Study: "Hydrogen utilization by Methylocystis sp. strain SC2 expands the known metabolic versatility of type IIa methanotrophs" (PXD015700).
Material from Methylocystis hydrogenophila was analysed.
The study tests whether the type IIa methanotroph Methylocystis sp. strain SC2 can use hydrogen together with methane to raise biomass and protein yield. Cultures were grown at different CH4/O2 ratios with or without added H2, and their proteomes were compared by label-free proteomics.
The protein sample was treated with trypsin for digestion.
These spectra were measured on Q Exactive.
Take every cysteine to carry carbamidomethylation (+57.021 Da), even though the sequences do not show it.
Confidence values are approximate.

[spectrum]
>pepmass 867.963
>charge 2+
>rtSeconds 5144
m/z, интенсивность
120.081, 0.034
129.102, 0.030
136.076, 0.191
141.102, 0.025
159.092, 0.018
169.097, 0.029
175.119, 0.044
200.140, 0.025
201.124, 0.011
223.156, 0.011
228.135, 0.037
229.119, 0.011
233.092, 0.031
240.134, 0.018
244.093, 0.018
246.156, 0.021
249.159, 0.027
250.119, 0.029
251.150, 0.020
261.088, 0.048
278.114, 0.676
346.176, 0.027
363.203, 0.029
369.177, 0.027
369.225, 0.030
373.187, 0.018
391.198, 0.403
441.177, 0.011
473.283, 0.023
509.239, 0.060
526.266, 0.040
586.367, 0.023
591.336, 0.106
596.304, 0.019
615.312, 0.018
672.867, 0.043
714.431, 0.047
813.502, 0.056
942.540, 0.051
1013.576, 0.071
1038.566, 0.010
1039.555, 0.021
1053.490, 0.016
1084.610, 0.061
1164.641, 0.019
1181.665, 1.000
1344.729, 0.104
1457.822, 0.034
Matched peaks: 175.119 = y1, 246.156 = y2, 473.283 = y4, 586.367 = y5, 714.431 = y6, 813.502 = y7, 942.540 = y8, 1013.576 = y9, 1084.610 = y10, 1181.665 = y11, 591.336 = y11++, 1344.729 = y12, 672.867 = y12++, 1457.822 = y13, 278.114 = b2, 391.198 = b3, 1164.641 = y11-NH3, 261.088 = b2-NH3, 373.187 = b3-H2O, 250.119 = a2, 363.203 = a3, 141.102 = PA-CO internal, 169.097 = PA internal, 200.140 = NL-CO internal, 201.124 = EV-CO internal, 228.135 = NL internal, 229.119 = EV internal, 240.134 = PAA internal, 369.177 = PAAE internal, 596.304 = PAAEVQ internal, 136.076 = Imm-Y
Peptide candidates:
- YNLYPAAEVQLNLAR, 0.99
Mods: none; Elemental formula: C79H123N21O23; Explained intensity: 89%; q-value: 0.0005; Residues the ladder does not order: Y1-N2, N12-L13